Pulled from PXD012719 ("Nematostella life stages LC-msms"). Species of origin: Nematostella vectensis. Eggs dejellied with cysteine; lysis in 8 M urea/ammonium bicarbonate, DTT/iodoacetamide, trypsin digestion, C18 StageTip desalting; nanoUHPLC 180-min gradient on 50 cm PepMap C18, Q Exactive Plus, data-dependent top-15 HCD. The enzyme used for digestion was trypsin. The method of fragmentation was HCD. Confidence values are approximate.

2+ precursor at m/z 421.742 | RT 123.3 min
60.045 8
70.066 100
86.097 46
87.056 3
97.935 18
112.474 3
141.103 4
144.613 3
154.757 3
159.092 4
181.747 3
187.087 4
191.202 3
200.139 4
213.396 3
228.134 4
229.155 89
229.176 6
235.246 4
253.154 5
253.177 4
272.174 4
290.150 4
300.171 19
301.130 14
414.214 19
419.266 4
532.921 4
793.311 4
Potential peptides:
  LWNISPL: 0.50
  other: 0.50
Precursor neutral mass: 841.469 Da
What each peak is: 60.045: imm S, 70.066: imm P, 86.097: imm L/I, 87.056: imm N, 159.092: imm W, 200.139: internal NI-CO, 228.134: internal NI, 229.155: y2, 272.174: a2, 300.171: b2, 301.130: internal WN, 414.214: b3